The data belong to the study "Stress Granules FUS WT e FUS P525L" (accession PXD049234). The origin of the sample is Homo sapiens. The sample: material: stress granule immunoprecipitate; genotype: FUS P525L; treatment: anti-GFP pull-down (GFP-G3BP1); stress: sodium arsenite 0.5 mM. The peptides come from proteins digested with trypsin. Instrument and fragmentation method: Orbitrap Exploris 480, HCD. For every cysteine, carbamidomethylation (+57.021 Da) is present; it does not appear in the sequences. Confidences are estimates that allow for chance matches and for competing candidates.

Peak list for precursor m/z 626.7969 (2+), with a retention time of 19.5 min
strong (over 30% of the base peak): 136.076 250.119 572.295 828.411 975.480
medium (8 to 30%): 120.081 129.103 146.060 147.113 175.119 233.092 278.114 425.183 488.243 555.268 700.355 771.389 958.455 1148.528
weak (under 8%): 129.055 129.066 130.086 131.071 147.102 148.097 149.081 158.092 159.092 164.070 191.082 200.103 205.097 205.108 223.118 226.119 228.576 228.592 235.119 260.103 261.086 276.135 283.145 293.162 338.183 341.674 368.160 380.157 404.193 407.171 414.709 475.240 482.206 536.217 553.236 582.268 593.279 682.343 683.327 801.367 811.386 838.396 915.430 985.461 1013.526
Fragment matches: y1 (175.119); y2 (338.183); y3 (475.240); y4 (572.295); y5 (700.355); y6 (771.389); y7 (828.411); y7 2+ (414.709); y8 (975.480); y8 2+ (488.243); b2 (278.114); b3 (425.183); b4 (482.206); b5 (553.236); y1-NH3 (158.092); y4-NH3 (555.268); y5-NH3 (683.327); y7-NH3 (811.386); y8-NH3 (958.455); b2-H2O (260.103); b2-NH3 (261.086); b3-H2O (407.171); b5-NH3 (536.217); a2 (250.119); internal GA (129.066); internal AQ (200.103); internal FG (205.097); internal QP (226.119); internal PH (235.119); internal FGA (276.135); internal YFG (368.160); internal FGAQ (404.193); F immonium (120.081); Y immonium (136.076)
Candidates:
#1 NYFGAQPHYR (prob. 0.99)
Chemical formula: C58H77N17O15
Calculated monoisotopic mass: 1251.5785 Da
Explained intensity: 80%
Cleavages seen: 8 of 9
Species: Homo sapiens
Precursor neutral mass: 1251.579 Da
Stretches of unproven order: N1-Y2